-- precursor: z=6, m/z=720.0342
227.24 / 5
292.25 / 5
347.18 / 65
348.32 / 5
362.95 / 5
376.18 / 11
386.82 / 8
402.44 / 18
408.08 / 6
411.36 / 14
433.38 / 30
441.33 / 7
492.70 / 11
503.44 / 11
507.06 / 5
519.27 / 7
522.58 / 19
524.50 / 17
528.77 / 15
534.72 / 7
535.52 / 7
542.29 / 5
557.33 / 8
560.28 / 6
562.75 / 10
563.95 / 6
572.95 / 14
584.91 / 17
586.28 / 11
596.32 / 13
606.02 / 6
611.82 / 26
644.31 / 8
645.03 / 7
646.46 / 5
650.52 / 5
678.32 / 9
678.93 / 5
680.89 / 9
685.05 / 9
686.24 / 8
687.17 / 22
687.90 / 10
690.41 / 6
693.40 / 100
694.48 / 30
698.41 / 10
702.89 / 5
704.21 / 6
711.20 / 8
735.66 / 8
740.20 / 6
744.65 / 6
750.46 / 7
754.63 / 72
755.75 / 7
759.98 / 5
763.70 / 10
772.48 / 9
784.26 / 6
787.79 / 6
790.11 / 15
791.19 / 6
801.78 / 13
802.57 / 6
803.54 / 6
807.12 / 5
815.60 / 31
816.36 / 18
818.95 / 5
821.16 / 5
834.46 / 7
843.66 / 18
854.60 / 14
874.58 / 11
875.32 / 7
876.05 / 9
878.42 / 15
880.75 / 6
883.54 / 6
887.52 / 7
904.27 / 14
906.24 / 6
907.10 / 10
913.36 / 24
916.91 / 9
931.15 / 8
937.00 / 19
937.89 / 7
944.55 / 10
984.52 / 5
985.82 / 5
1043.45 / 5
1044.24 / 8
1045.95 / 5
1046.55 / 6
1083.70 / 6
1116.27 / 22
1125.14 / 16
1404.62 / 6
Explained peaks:
mz,ion
693.40,y4
754.63,y11++
347.18,y4++
433.38,y2
694.48,y4 isotope
1116.27,b15-H2O++
843.66,b11-H3PO4++
584.91,y8++
790.11,y12++
411.36,y5++
596.32,y3
586.28,b3
376.18,y1
492.70,y6++
944.55,b6
772.48,b4
916.91,b12-H3PO4++
887.52,b5
984.52,y6
1043.45,b7
985.82,y15++
Call: [TMT6plex]-ENIWDGVTTK[TMT6plex]T[Phospho]FC[Carbamidomethyl]GTPDYIAPEIIAYQPYGK[TMT6plex]
Conf.: tentative
Other possibilities: [TMT6plex]-ENIWDGVTT[Phospho]K[TMT6plex]TFC[Carbamidomethyl]GTPDYIAPEIIAYQPYGK[TMT6plex] (doubtful); [TMT6plex]-ENIWDGVT[Phospho]TK[TMT6plex]TFC[Carbamidomethyl]GTPDYIAPEIIAYQPYGK[TMT6plex] (doubtful); [TMT6plex]-ENIWDGVTTK[TMT6plex]TFC[Carbamidomethyl]GT[Phospho]PDYIAPEIIAYQPYGK[TMT6plex] (doubtful)
The site of the modification is ambiguous.
Neutral mass: 4314.162 Da

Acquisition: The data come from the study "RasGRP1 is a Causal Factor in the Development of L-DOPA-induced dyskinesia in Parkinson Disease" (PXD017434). Biological source: Mus musculus. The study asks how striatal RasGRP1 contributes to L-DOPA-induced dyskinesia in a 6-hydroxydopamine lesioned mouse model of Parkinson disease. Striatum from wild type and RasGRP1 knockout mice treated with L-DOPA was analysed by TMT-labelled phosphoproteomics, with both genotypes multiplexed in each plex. Sample details: material: striatum; treatment: L-DOPA; extract: phosphopeptide enrichment (Fe-NTA). Enzyme: trypsin. Fragmentation: CID; instrument: Orbitrap Fusion. MS2 resolution: low (0.5 m/z tolerance).